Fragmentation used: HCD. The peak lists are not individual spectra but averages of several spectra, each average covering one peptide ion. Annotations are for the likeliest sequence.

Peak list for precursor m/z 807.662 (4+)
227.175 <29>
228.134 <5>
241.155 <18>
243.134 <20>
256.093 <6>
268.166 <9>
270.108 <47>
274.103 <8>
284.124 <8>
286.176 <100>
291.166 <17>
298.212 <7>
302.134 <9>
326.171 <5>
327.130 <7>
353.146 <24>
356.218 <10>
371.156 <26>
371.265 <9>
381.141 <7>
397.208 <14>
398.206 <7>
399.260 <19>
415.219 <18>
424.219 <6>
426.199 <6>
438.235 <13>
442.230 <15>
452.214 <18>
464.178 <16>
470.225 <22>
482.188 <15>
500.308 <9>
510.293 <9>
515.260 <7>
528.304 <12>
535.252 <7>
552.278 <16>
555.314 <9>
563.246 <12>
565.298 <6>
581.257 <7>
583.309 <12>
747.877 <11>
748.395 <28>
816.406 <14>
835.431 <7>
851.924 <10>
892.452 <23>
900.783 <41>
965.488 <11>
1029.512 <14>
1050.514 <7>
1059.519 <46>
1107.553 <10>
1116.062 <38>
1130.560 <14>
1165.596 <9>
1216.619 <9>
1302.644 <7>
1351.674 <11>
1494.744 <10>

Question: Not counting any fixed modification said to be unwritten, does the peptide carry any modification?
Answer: Modifications to report: none.

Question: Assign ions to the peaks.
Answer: y3 +SGK (291.166) | y4 +F (438.235) | y5 +N (552.278) | y7 +PV (748.395) | y8 +S (835.431) | y9 +G (892.452) | y10 +H (1029.512) | y10^2 (515.260) | y11 +T (1130.560) | y12^3 +L (415.219) | y15 +GGH (1494.744) | y15^2 (747.877) | y16^2 +H (816.406) | y17^2 +A (851.924) | y19^2 +NL (965.488) | y21^2 +GM (1059.519) | y22^2 +L (1116.062) | y23^2 +V (1165.596) | y27^3 (900.783) | b3 +TAL (286.176) | b4 +L (399.260) | b5 +E (528.304) | y5-NH3 (535.252) | y21-H2O^2 (1050.514) | y22-NH3^2 (1107.553) | b3-H2O (268.166) | b5-H2O (510.293) | a4 (371.265) | a5 (500.308) | internal LL (227.175) | internal NL (228.134) | internal LE (243.134) | internal GDT-H2O (256.093) | internal PGD (270.108) | internal GDT (274.103) | internal EPG (284.124) | internal ALL (298.212) | internal LLE (356.218) | internal PGDT (371.156) | internal LEPG (397.208) | internal SPVN (398.206) | internal PGDTV (470.225) | internal PGDTVL (583.309)

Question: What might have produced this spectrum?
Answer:
1) TALLEPGDTVLGMNLAHGGHLTHGSPVNFSGK [high]